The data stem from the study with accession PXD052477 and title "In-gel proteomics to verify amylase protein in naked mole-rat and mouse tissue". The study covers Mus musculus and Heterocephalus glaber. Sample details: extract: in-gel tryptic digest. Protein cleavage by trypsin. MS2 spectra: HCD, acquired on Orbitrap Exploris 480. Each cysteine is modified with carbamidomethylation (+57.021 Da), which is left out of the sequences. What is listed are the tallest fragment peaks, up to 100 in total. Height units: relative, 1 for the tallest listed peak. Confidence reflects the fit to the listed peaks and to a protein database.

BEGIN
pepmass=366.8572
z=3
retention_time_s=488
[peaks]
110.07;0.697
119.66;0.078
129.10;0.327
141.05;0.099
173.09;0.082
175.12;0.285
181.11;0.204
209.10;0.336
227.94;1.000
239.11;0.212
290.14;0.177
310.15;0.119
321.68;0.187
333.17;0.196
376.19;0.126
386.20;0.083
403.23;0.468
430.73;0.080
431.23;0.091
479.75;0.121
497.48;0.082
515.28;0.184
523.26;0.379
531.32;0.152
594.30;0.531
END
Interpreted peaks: immonium H = 110.07 | y3+ = 403.23 | y1+ = 175.12 | b2+ = 239.11 | y8+++ = 333.17 | y5-H2O++ = 321.68 | y2+ = 290.14 | y4+ = 531.32 | b3+ = 310.15 | y3-NH3+ = 386.20 | y7++ = 430.73
Candidates, best first:
- THAEEKLDR: high
Bond coverage: 7 of 8; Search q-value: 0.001; Neutral mass: 1097.550 Da; Order not shown by the fragments: none